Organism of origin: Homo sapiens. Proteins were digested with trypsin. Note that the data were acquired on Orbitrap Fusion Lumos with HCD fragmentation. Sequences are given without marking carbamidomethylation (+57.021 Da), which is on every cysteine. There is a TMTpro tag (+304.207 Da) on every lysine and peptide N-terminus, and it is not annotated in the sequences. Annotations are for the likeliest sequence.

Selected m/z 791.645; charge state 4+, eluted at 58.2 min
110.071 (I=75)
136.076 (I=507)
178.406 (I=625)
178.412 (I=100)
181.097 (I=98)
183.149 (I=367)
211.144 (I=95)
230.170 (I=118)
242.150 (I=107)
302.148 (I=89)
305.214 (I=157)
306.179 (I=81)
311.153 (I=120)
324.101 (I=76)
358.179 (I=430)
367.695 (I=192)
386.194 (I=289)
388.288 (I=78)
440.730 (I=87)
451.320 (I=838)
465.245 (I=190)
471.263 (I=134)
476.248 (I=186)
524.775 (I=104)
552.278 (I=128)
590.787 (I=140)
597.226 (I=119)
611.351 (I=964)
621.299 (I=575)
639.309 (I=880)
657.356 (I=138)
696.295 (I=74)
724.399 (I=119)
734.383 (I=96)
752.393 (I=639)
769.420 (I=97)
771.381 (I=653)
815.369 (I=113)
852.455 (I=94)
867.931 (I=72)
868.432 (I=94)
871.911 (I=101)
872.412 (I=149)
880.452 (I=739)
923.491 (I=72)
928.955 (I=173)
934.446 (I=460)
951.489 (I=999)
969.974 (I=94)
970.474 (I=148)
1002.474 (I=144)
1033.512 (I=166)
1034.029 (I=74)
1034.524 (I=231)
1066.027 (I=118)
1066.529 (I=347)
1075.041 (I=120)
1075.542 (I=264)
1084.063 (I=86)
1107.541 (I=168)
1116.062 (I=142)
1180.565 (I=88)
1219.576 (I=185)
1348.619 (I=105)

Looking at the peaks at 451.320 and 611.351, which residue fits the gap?
The distance between the peaks is 160.031, which fits the residue mass of cysteine (C) with carbamidomethylation, 160.031.

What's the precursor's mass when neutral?
That works out to 3162.551 Da: (m/z − 1.00728) × 4.

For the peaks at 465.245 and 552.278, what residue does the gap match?
The step is 87.033; serine (S) has residue mass 87.032 and matches it.

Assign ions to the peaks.
mz,ion
451.320,y1
611.351,y2
306.179,y2 2+
771.381,y3
386.194,y3 2+
934.446,y4
1033.512,y5
1219.576,y7
1348.619,y8
815.369,y11 2+
871.911,y12 2+
465.245,b1
552.278,b2
639.309,b3
752.393,b4
880.452,b5
951.489,b6
1066.027,b17 2+
621.299,b3-H2O
734.383,b4-H2O
724.399,a4
852.455,a5
923.491,a6
183.149,internal PI-CO
211.144,internal PI
242.150,internal LQ
324.101,internal YC
358.179,internal PIM(ox)
471.263,internal PIM(ox)L
110.071,imm. H
136.076,imm. Y
305.214,tag ion
872.412,y12 2+ M+1

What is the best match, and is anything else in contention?
CSSLQAPIM(ox)LLSGHEGEVYCCK 99%

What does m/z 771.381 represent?
The annotation at m/z 771.381 is y3, which stands for the last 3 residues (CCK), charge 1+.

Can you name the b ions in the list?
b1, b2, b3, b4, b5, b6 and b17.

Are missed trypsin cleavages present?
No, none.